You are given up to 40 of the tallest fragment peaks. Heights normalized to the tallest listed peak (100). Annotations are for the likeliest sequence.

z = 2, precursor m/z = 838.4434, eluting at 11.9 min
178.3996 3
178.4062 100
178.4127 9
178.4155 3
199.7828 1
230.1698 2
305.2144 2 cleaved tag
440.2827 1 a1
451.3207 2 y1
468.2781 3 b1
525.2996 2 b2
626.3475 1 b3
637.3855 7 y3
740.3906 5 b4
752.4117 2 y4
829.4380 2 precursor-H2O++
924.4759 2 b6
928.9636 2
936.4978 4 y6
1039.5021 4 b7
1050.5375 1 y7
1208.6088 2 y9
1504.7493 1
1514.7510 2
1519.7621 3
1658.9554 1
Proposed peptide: [TMTpro]-YGTNPSN[Deamidated]GEK[TMTpro]
Certainty: high
Modifications: a TMTpro tag on the N-terminus, deamidation on N7 and a TMTpro tag on K10
Formula: C60[13C]14H116N14[15N]4O25
Calculated monoisotopic mass: 1674.8710 Da
Precursor error: +0.7 ppm
Matched intensity: 24%
Backbone bonds with an ion: 7 of 9
From protein: RING-type E3 ubiquitin-protein ligase PPIL2 (PPIL2, Q13356)
Protein positions: 73-82
Taxon: Homo sapiens

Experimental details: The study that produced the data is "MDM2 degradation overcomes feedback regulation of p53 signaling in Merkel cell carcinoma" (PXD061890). Organism: Homo sapiens. The digestion used trypsin. Run on Orbitrap Fusion Lumos, fragmented with HCD.